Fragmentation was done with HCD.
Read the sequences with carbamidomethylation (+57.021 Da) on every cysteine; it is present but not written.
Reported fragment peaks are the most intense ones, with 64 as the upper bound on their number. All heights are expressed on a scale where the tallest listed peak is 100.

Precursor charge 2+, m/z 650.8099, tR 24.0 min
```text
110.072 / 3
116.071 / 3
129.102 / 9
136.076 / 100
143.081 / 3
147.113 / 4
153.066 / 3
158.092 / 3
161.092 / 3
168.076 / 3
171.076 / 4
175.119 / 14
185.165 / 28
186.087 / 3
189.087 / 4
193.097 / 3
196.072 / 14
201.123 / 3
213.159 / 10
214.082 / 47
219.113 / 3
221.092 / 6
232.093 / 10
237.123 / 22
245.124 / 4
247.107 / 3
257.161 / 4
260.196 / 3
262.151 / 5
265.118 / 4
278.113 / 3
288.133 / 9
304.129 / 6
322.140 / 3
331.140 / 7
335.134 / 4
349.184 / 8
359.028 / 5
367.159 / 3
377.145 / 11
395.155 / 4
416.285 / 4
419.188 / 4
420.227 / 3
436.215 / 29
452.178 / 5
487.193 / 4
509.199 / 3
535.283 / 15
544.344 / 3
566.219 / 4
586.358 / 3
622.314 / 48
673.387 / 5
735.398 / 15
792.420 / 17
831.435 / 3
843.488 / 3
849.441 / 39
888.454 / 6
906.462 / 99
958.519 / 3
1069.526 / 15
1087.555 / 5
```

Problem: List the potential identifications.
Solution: {"(carb)-STYGGGLSVSSSR": 0.99}

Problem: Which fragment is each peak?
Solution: 136.076 [imm Y], 158.092 [y1-NH3], 175.119 [y1], 193.097 [YG-CO internal], 201.123 [LS internal], 214.082 [b2-H2O], 221.092 [YG internal], 232.093 [b2], 237.123 [TY-CO internal], 245.124 [y2-NH3], 247.107 [TY-H2O internal], 262.151 [y2], 265.118 [TY internal], 278.113 [YGG internal], 304.129 [TYG-H2O internal], 322.140 [TYG internal], 335.134 [YGGG internal], 349.184 [y3], 367.159 [a3], 377.145 [b3-H2O], 395.155 [b3], 419.188 [y4-NH3], 436.215 [y4], 452.178 [b4], 509.199 [b5], 535.283 [y5], 566.219 [b6], 622.314 [y6], 735.398 [y7], 792.420 [y8], 831.435 [y9-H2O], 849.441 [y9], 888.454 [y10-H2O], 906.462 [y10], 1069.526 [y11]
Further peaks fit a co-eluting peptide: IVEDAVEQGVLK/2 at m/z 650.36, with 147.113 [y1], 213.159 [b2], 260.196 [y2], 416.285 [y4], 544.344 [y5], 673.387 [y6], 843.488 [y8], 958.519 [y9], 1087.555 [y10]